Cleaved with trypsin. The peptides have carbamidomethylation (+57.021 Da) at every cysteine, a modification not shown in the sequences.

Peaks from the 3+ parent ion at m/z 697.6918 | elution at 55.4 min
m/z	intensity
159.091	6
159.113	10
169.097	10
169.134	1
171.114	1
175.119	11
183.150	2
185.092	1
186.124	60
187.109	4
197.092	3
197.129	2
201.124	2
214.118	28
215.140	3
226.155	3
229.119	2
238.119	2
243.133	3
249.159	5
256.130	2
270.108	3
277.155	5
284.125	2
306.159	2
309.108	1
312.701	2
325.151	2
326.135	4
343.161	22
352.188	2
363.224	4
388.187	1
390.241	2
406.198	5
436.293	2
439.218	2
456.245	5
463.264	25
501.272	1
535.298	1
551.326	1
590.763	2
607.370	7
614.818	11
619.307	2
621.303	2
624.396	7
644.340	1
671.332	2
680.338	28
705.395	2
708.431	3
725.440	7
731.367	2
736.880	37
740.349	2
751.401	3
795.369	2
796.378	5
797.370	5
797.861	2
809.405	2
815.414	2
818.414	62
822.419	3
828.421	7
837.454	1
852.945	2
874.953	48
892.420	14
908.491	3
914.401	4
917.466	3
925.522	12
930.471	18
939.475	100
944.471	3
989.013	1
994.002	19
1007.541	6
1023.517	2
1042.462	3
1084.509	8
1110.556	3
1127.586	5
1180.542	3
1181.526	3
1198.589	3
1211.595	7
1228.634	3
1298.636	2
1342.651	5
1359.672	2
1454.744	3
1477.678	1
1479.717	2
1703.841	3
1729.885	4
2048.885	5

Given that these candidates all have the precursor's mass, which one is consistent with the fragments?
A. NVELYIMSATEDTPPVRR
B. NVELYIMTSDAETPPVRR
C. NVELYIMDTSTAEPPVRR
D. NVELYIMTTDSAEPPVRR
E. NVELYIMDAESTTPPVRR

B, that is, NVELYIMTSDAETPPVRR. b and y ions with a match: 18 for A, 21 for B, 18 for C, 18 for D and 18 for E.

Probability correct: 99%
Fragment assignments:
y16++: 939.475
y14++: 818.414
a2+: 186.124
y15++: 874.953
y13++: 736.880
y12++: 680.338
b2+: 214.118
y8++: 463.264
b3+: 343.161
y16-H2O++: 930.471
y8+: 925.522
y11++: 614.818
y1+: 175.119
y5+: 624.396
y5-NH3+: 607.370
y6+: 725.440
y11-NH3+: 1211.595
b4+: 456.245
y12-NH3+: 1342.651
internal LY-CO: 249.159
y10+: 1127.586
internal ELY: 406.198
internal LY: 277.155
y6++: 363.224
b3-NH3+: 326.135
b2-NH3+: 197.092
internal EL: 243.133
y8-NH3+: 908.491
y11+: 1228.634
y10-NH3+: 1110.556
y13-H2O+: 1454.744
internal EL-CO: 215.140
internal VE: 229.119
y14-H2O++: 809.405
y12-H2O++: 671.332
y12+: 1359.672
b4-NH3+: 439.218
b3-H2O+: 325.151
y9-NH3+: 1023.517
b5+: 619.307
internal VE-CO: 201.124
internal PV: 197.129
y5++: 312.701
internal LYI: 390.241
y17++: 989.013
y7-NH3+: 837.454
internal ELY-H2O: 388.187
internal PV-CO: 169.134